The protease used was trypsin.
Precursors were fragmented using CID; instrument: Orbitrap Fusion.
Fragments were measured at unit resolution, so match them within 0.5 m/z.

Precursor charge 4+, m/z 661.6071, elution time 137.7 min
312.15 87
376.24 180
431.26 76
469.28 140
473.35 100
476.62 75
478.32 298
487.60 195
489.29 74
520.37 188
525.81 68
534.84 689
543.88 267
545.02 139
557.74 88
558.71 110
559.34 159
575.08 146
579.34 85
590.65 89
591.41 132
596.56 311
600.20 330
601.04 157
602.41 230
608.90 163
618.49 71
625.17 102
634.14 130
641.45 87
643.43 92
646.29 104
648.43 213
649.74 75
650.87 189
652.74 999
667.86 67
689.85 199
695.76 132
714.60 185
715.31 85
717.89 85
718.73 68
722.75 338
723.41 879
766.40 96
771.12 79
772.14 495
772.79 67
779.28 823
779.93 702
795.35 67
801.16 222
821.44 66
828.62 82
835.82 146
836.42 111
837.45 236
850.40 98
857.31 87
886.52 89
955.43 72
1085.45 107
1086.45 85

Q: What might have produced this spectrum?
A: EISPDTTLLDLQNNDISELRK(+229.16) [confident, 99%]

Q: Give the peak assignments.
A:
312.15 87 b(3)-H2O
376.24 180 y(1)
431.26 76 y(5) 2+
469.28 140 none
473.35 100 none
476.62 75 none
478.32 298 none
487.60 195 none
489.29 74 none
520.37 188 none
525.81 68 none
534.84 689 none
543.88 267 none
545.02 139 none
557.74 88 none
558.71 110 none
559.34 159 none
575.08 146 none
579.34 85 none
590.65 89 none
591.41 132 none
596.56 311 y(13) 3+
600.20 330 b(11) 2+
601.04 157 none
602.41 230 y(8) 2+
608.90 163 none
618.49 71 none
625.17 102 none
634.14 130 none
641.45 87 none
643.43 92 b(6)
646.29 104 none
648.43 213 none
649.74 75 none
650.87 189 none
652.74 999 none
667.86 67 y(15) 3+
689.85 199 none
695.76 132 none
714.60 185 none
715.31 85 none
717.89 85 none
718.73 68 none
722.75 338 none
723.41 879 y(10) 2+
766.40 96 none
771.12 79 y(11)-H2O 2+
772.14 495 y(18) 3+
772.79 67 none
779.28 823 none
779.93 702 y(11) 2+
795.35 67 none
801.16 222 none
821.44 66 none
828.62 82 none
835.82 146 none
836.42 111 none
837.45 236 y(12) 2+
850.40 98 none
857.31 87 b(8)
886.52 89 none
955.43 72 none
1085.45 107 b(10)
1086.45 85 b(10) isotope

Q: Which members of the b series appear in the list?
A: b6, b8, b10 and b11.